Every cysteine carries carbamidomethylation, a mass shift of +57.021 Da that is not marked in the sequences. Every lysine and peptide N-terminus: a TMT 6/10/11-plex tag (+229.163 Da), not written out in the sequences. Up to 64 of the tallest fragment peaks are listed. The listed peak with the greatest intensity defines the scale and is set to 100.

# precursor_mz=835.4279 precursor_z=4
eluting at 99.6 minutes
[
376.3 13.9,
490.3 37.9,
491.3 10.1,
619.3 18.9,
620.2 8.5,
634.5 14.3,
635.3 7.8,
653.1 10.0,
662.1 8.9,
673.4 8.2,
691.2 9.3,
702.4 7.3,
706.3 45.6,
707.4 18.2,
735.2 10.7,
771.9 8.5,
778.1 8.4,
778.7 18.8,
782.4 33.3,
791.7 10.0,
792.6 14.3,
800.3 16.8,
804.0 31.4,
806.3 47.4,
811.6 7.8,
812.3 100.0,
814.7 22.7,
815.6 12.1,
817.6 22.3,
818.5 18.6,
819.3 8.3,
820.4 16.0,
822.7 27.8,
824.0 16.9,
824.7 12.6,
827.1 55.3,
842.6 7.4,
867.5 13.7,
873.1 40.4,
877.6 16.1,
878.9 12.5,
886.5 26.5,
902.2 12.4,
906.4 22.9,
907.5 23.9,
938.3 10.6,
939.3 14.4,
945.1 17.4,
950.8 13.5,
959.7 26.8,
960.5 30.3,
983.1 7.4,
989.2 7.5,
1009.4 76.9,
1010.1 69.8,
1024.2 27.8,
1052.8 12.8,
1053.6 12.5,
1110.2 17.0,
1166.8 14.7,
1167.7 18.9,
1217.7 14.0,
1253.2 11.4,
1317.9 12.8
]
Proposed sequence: SGIGDRPLQDLSNTSFVSNNTAESENK
Estimated confidence: 99%
Other candidates: nothing close
Mods: only the fixed ones | Chemical formula: C134[13C]8H230N38[15N]2O52 | Calculated monoisotopic mass: 3337.6792 Da | Precursor mass error: +1.0 ppm | Backbone bonds with an ion: 13 of 26 | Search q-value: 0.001 | Measured neutral mass: 3337.682 Da | Order not shown by the fragments: S1-G2, I3-S12, S15-F16, A22-E23
Annotated peaks: 376.3: y1, 490.3: y2, 491.3: y2 isotope, 619.3: y3, 620.2: y3 isotope, 702.4: y11-H2O++, 706.3: y4, 707.4: y4 isotope, 735.2: b12++, 842.6: b14++, 878.9: y14++, 906.4: y6, 959.7: b16++, 983.1: y25-H2O+++, 989.2: y25+++, 1009.4: b17++, 1052.8: b18++, 1166.8: b20++

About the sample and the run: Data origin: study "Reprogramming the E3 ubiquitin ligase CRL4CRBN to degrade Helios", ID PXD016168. The sample under study is from Homo sapiens. Sample conditions: run type: fraction series; strain: Jurkat; material: cells; health: T-cell acute lymphoblastic leukemia cell line; time: 4 hours; tmt channels: vehicle (DMSO) x3, ALV1 1 µM, ALV2 1 µM; fraction: 4. For digestion, trypsin was used. The fragmentation method was CID, and the measurements were made on Orbitrap Fusion Lumos. Fragments were measured at unit resolution, so match them within 0.5 m/z.